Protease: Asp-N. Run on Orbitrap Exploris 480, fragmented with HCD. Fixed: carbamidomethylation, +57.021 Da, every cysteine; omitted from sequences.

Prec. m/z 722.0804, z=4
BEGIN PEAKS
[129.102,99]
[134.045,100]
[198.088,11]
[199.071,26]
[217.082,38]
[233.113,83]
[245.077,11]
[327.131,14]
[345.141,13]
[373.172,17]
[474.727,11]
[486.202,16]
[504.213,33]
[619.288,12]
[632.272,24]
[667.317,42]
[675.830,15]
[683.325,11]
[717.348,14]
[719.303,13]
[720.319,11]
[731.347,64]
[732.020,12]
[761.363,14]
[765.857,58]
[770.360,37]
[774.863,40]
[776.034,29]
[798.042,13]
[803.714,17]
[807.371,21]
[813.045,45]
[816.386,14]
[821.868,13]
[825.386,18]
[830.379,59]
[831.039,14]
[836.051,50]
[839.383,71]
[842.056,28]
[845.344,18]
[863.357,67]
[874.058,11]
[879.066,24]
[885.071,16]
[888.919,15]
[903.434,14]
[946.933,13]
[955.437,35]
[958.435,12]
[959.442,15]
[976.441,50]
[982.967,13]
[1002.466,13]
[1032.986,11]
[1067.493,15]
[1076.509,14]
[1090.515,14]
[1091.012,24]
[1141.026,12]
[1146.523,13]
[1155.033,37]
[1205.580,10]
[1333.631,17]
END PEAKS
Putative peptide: DEKMQSSGIPNGGHIRQESQEQSEVD, confident, 99%
Chemical formula: C115H185N37O48S | Mass error: +1.1 ppm | Explained intensity: 45% | Bond coverage: 14 of 25 | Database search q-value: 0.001 | Neutral mass: 2884.292 Da | Stretches of unproven order: D1-E2, S7-G8, P10-E18, S19-Q20
Ion assignments: 134.045 -> y1 +D; 233.113 -> y2 +V; 955.437 -> y17++; 245.077 -> b2 +DE; 373.172 -> b3 +K; 504.213 -> b4 +M; 632.272 -> b5 +Q; 719.303 -> b6 +S; 863.357 -> b8 +SG; 976.441 -> b9 +I; 982.967 -> b18++; 1090.515 -> b20++ +SQ; 1155.033 -> b21++ +E; 770.360 -> b21+++; 813.045 -> b22+++ +Q; 842.056 -> b23+++ +S; 885.071 -> b24+++ +E; 486.202 -> b4-H2O; 845.344 -> b8-H2O; 958.435 -> b9-H2O; 1146.523 -> b21-NH3++; 217.082 -> a2; 327.131 -> internal QES-H2O; 345.141 -> internal QES; 1091.012 -> b20++ iso1